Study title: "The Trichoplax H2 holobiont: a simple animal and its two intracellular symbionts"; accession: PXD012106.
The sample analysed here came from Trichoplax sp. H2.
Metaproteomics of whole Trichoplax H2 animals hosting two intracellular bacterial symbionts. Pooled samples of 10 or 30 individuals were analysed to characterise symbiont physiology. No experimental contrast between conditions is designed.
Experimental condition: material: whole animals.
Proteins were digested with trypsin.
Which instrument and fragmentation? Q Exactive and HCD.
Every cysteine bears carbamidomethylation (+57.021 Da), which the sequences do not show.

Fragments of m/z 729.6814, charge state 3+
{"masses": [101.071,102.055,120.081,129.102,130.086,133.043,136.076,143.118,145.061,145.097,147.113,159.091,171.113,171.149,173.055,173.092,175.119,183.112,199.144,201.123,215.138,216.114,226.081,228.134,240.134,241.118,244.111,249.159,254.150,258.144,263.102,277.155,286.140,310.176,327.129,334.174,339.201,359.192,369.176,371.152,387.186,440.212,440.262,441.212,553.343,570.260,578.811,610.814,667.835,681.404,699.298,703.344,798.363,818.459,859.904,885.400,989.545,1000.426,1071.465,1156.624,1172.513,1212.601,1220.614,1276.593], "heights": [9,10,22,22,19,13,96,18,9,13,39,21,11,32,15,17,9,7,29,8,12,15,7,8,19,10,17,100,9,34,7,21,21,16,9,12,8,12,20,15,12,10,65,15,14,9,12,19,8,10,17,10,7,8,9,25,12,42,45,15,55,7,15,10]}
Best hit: YIGWFDANPASM[+15.9949]HQLPPAR
Conf.: 90%
Runners-up: none close
Modified residues: oxidation on M12; Elemental formula: C100H143N27O27S; Calculated mass: 2186.0367 Da; Share of listed intensity explained: 38%; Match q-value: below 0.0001; Precursor neutral mass: 2186.022 Da; Residues the ladder does not order: Y1-I2, W4-D6, P9-M12, P16-A18
Annotation: {"imm Q": 101.071, "imm F": 120.081, "imm Y": 136.076, "imm W": 159.091, "y1+": 175.119, "a2+": 249.159, "b2+": 277.155, "b3+": 334.174, "int(QLP)": 339.201, "y4+": 440.262, "y5+": 553.343, "y11-CH4SO++": 578.811, "y11++": 610.814, "y12++": 667.835, "y6+": 681.404, "y13++": 703.344, "y7+": 818.459, "y11-CH4SO+": 1156.624, "y11+": 1220.614}